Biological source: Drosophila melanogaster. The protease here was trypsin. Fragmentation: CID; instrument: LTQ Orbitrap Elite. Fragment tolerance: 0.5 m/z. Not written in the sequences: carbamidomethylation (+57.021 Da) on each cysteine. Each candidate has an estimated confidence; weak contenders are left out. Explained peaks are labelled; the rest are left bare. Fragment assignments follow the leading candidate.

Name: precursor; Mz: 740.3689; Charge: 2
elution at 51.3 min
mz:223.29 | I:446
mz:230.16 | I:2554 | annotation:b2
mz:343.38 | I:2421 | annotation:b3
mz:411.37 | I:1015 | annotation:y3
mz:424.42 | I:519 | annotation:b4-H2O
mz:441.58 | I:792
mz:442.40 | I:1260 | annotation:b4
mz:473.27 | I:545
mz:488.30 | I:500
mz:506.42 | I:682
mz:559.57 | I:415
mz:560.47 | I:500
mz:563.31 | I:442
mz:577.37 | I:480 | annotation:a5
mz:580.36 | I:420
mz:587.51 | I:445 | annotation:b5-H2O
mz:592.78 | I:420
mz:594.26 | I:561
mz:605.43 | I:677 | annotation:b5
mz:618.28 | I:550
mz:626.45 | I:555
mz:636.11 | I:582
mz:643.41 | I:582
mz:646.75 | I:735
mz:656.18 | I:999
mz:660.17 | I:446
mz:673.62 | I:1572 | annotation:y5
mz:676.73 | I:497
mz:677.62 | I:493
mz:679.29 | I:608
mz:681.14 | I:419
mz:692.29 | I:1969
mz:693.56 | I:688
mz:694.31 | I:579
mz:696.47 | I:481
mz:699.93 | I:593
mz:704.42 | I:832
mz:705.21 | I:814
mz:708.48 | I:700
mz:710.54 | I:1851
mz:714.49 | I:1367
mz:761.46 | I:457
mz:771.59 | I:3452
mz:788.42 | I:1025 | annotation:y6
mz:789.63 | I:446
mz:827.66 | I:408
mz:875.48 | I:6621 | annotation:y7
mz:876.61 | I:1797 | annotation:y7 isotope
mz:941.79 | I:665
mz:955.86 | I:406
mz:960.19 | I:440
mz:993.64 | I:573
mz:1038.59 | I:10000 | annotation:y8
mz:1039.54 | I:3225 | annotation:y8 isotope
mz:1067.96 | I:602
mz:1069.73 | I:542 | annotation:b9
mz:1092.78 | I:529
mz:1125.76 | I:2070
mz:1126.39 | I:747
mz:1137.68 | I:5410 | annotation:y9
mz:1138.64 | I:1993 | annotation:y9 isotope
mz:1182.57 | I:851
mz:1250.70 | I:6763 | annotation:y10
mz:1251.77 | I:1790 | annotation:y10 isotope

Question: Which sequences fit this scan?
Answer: TQLVYSDYVTYK [99%]

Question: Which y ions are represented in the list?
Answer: y3, y5, y6, y7, y8, y9 and y10.

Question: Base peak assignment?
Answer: What appears at m/z 1038.59 is y8, namely the last 8 residues (YSDYVTYK), charge 1+.

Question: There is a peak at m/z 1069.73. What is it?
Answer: m/z 1069.73, ion b9, the first 9 residues (TQLVYSDYV), charge 1+.